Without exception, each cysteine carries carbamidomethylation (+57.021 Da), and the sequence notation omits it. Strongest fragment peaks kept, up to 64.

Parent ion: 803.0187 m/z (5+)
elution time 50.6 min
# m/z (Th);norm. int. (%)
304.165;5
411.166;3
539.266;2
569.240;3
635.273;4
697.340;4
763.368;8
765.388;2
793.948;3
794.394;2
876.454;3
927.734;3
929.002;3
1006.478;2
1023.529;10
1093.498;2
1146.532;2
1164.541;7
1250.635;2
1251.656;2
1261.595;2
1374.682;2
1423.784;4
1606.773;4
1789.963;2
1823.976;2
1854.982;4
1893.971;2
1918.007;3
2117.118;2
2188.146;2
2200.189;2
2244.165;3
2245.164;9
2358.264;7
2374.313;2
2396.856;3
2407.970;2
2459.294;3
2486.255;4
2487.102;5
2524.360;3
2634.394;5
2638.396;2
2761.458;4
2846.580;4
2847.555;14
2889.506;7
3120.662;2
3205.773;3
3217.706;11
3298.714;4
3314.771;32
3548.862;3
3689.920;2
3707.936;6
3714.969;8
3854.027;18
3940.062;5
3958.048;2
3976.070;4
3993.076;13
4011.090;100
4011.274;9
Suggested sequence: ASHDSAKPPGSEPILFRQPTAGLQFQQVFLKDTDER
Conf.: high, 99%
Close rivals: none
Modified residues: none
Molecular formula: C178H276N50O56
Precursor mass error: +7.1 ppm
Explained intensity: 67%
Cleavages seen: 21 of 35
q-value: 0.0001
Source protein: Stromal processing peptidase, chloroplastic (SPP, Q9FIH8)
Order not fixed by the main ion series: S2-D4, S5-A6, G10-E12, F16-T20, Q24-Q26, D32-D34, E35-R36
Assignments: y2 = 304.165, y5 = 635.273, y6 = 763.368, y7 = 876.454, y8 = 1023.529, y15 = 1823.976, y21 = 2524.360, y24 = 2847.555, y27 = 3120.662, y28 = 3217.706, y29 = 3314.771, y35 = 3940.062, b4 = 411.166, b6 = 569.240, b7 = 697.340, b8 = 794.394, b12 = 1164.541, b13 = 1261.595, b14 = 1374.682, b20 = 2117.118, b21 = 2188.146, b22 = 2245.164, b23 = 2358.264, b26 = 2761.458, b27 = 2889.506, b34 = 3707.936, y34-H2O²⁺ = 1918.007, b12-H2O = 1146.532, b34-H2O = 3689.920, prec = 4011.090

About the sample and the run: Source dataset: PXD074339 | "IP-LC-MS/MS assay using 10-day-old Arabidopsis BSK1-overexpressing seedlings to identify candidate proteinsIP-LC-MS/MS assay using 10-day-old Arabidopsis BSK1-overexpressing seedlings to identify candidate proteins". Species sampled: Arabidopsis thaliana. Seedling proteins extracted in sucrose/Tris buffer, anti-GFP magnetic bead immunoprecipitation, DTT reduction, iodoacetamide alkylation, trypsin digestion; Easy-nLC 1200 coupled to timsTOF Pro LC-MS/MS. Sample details: material: seedlings; time: 10 days; extract: anti-GFP immunoprecipitation. Proteolytic enzyme: trypsin. Spectra from timsTOF Pro, fragmentation method CID.